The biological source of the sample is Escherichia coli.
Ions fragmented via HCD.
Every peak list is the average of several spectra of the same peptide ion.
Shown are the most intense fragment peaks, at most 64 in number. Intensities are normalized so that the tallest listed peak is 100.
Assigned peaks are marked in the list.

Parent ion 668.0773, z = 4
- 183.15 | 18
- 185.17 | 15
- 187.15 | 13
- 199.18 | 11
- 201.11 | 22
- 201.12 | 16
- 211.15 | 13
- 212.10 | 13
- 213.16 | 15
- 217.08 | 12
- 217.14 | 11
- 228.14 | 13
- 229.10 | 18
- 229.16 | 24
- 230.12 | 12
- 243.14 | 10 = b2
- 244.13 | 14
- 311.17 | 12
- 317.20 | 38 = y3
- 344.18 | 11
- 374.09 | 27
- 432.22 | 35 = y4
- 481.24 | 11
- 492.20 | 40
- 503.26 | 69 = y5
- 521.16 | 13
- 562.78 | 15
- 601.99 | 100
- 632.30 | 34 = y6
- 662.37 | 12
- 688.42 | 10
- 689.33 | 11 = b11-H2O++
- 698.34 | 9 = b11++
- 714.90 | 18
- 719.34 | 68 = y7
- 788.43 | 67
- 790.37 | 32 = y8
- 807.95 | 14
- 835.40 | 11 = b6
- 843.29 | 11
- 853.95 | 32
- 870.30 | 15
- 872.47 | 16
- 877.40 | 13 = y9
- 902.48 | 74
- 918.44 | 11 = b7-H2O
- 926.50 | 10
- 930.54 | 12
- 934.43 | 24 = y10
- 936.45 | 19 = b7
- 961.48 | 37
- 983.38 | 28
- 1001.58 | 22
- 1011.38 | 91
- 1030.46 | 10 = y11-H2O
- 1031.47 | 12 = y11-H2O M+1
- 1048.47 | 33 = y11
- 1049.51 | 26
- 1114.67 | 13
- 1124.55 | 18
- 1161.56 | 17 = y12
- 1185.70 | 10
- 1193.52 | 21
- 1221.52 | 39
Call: IEKDWYTLMNTIINGSASEADAAR, 99%
Modified residues: none
Chemical formula: C115H181N31O40S
Share of listed intensity explained: 30%
Bond coverage: 14 of 23
Source protein: Stringent starvation protein A (sspA, P0ACA3)
Species: Escherichia coli
Residues whose order the peaks leave open: I1-E2, K3-Y6, L8-T11, A22-R24